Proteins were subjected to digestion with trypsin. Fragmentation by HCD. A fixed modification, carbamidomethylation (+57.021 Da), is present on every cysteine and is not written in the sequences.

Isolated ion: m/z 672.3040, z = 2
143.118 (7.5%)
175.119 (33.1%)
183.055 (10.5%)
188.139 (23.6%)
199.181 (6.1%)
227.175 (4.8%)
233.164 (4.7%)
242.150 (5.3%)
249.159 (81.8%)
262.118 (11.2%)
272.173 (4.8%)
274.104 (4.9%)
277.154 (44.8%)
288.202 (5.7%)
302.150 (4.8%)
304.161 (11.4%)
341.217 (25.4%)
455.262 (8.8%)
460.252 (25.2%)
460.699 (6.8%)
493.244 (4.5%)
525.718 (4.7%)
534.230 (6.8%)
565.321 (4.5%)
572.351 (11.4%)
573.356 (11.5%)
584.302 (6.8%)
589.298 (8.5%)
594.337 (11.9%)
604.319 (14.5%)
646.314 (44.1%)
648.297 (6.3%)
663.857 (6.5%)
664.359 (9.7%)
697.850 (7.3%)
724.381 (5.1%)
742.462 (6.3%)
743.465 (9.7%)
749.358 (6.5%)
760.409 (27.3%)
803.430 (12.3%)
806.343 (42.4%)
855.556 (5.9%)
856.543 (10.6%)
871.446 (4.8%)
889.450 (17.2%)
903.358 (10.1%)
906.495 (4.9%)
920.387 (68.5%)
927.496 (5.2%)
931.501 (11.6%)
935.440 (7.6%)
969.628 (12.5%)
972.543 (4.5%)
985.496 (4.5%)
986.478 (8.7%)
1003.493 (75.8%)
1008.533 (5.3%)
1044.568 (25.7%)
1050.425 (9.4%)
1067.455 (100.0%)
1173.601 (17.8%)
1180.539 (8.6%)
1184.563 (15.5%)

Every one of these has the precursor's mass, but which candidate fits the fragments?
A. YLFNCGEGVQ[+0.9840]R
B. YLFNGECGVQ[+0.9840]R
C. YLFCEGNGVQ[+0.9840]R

Choice A (YLFNCGEGVQ[+0.9840]R).

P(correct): 99%
Peak labels:
* 1067.455 = y_9
* 249.159 = a_2
* 920.387 = y_8
* 277.154 = b_2
* 646.314 = y_6
* 806.343 = y_7
* 175.119 = y_1
* 460.252 = y_4
* 304.161 = y_2
* 262.118 = int. FN
* 903.358 = y_8-NH3
* 1050.425 = y_9-NH3
* 1180.539 = y_10
* 589.298 = y_5
* 534.230 = y_9²⁺
* 460.699 = y_8²⁺
* 525.718 = y_9-NH3²⁺